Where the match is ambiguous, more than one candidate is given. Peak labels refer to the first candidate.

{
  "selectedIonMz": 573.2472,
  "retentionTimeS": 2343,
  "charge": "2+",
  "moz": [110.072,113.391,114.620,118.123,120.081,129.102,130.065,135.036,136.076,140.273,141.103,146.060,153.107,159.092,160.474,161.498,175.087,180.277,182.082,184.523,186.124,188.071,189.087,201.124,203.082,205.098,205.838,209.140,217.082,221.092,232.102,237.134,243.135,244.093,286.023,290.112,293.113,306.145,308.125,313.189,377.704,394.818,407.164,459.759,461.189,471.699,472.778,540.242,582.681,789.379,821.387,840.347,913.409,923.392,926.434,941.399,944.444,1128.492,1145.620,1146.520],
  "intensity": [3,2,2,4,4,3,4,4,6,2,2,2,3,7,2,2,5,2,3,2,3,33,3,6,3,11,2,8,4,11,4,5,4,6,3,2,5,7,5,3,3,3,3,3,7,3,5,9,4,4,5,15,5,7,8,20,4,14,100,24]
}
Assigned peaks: 205.098 = y1; 306.145 = y2; 237.134 = b2; 540.242 = b5; 840.347 = b8; 941.399 = b9; 923.392 = b9-H2O; 209.140 = a2; 913.409 = a9; 110.072 = imm(H); 159.092 = imm(W)
Proposed sequence: HVSTDQGDTW
Reliability: 90%
Elemental formula: C48H68N14O19 | Calculated mass: 1144.4785 Da | Precursor error: +1.2 ppm | Explained intensity: 22% | Backbone bonds with an ion: 4 of 9 | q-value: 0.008 | Organism: Homo sapiens | Observed mass: 1144.480 Da | Residues the ladder does not order: H1-V2, S3-D5, Q6-D8

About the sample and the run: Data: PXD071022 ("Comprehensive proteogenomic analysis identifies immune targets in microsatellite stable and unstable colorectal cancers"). The origin of the sample is Homo sapiens. The sample: material: primary tumor tissue (large intestine); clinical group: colorectal adenocarcinoma; extract: HLA class I peptides (W6/32 immunoprecipitation). Peptides analyzed as is, no protease digest. Mass spectrometer: Orbitrap Ascend.